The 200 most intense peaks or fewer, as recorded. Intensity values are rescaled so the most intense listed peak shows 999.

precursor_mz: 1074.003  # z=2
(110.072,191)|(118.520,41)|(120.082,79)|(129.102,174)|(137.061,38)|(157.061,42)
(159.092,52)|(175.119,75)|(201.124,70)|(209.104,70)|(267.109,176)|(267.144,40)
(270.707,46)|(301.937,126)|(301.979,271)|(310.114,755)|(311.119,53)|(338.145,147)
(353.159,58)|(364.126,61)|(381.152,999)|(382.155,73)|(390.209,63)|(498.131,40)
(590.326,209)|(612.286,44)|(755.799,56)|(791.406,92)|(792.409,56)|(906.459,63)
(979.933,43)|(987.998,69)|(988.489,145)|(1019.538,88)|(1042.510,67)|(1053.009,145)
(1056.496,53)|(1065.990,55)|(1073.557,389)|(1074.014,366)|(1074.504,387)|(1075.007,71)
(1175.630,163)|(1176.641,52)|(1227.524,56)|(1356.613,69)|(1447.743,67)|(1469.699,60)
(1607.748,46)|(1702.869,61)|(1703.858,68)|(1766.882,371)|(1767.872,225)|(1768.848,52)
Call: (+43.01)-EHAPSIIFM(+15.99)DEIDSIGSAR (low, 40%)
Labelled peaks:
  110.072 imm(H)
  120.082 imm(F)
  175.119 y1
  201.124 SI internal
  209.104 HA internal
  310.114 b2
  311.119 b2 M+1
  353.159 a3
  381.152 b3
  382.155 b3 M+1
  390.209 y4
  590.326 y6
  791.406 b7
  792.409 b7 M+1
  1074.014 prec^2+
  1356.613 y12
  1469.699 y13
  1702.869 y16-CH4SO
  1703.858 y16-CH4SO M+1
  1766.882 y16
  1767.872 y16 M+1

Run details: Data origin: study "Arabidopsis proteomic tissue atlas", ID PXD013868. organism=Arabidopsis thaliana. Recorded for this sample: strain: Columbia-0; genotype: wild type. The proteins were cleaved with trypsin. The instrument was Q Exactive HF, and the fragmentation method was HCD.